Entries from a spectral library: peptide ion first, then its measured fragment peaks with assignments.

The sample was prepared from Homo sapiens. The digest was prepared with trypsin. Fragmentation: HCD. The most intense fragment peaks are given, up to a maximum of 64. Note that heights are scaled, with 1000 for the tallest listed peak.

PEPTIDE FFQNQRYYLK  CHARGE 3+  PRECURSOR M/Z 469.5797
[101.0714,17] [Q immonium] / [103.0545,40] / [110.0717,32]
[115.0871,14] / [120.0809,1000] [F immonium] / [129.1025,150] [y1-H2O]
[130.0863,128] [y1-NH3] / [133.0859,13] / [136.0757,95] [Y immonium]
[147.1126,170] [y1] / [155.1176,14] / [165.1022,17]
[187.1439,55] / [191.6318,45] / [195.1227,45]
[199.1804,105] / [200.1391,80] / [201.1237,104]
[205.6303,14] / [215.1395,44] / [216.0986,48]
[227.1758,17] / [254.1565,14] / [260.1959,61] [y2]
[267.1488,172] [a2] / [276.1348,32] [int. FQ] / [313.1981,51]
[410.2506,13] / [482.7812,18] / [486.7348,23]
[489.2771,42] / [492.7665,43] [y7(2+)] / [494.2827,106]
[531.3085,14] / [547.7895,38] / [548.2839,88] [y8-NH3(2+)]
[550.8244,47] / [556.7955,112] [y8(2+)] / [558.8148,17]
[590.3633,58] / [590.8096,39] / [602.3669,16]
[607.3693,25] / [630.3268,182] [y9(2+)] / [659.3832,101]
[673.3046,16] / [703.4434,31] / [705.4093,27]
[712.3497,68] / [723.4089,31] / [772.4675,29]
[804.4949,16] / [836.3600,28] / [837.3848,29]
[853.4004,30] / [938.4793,14] / [939.4985,14]
[949.4557,38] / [966.4773,47] / [984.5244,60] [y7]
[985.5091,29] / [987.5576,14] / [1000.4586,43]
[1113.5446,48]
How sure: confident, 99%

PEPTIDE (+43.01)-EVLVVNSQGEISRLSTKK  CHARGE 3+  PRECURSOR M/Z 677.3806
[145.0612,173] [a1] / [147.1130,134] [y1] / [159.0920,43]
[173.0557,752] [b1] / [185.1646,118] [int. VL-CO] / [201.1237,135] [int. IS]
[203.1027,153] / [213.1596,98] [int. VL] / [244.1289,64] [a2]
[244.1660,112] / [272.1241,1000] [b2] / [385.2074,543] [b3]
[447.2308,55] / [484.2782,178] [b4] / [528.2581,174]
[538.7814,313] / [575.2929,51] / [641.3463,112]
[656.3829,116] / [667.3752,161] [y12(2+)] / [674.3586,139]
[675.2400,49] / [709.3657,52] / [709.8846,105]
[714.4270,402] / [715.8843,45] [y13-NH3(2+)] / [724.3987,536] [y13(2+)]
[725.9216,141] / [729.8840,53] / [759.4308,44]
[764.9239,96] [y14-H2O(2+)] / [765.4267,226] / [773.4307,122]
[773.9324,997] [y14(2+)] / [814.9565,57] [y15-NH3(2+)] / [815.4453,52]
[819.5051,49] [y7] / [823.4662,871] [y15(2+)] / [827.5204,44]
[828.5129,50] / [832.3807,111] / [837.4220,123]
[879.4575,58] / [880.0100,601] [y16(2+)] / [902.4739,140]
[915.0121,52] / [925.4620,49] / [929.5417,147] [y17(2+)]
[930.0411,197] [y17(2+) isotope] / [945.4633,164] / [973.5198,106]
[974.5089,47] / [982.5141,44] / [1023.5051,44]
[1054.5461,50] / [1058.5408,112] / [1059.5582,51]
[1118.6580,116] [y10] / [1119.6451,54] / [1136.5819,54]
[1258.6215,60] / [1333.7261,49] / [1400.7550,46]
[1448.7985,55]
How sure: confident, 99%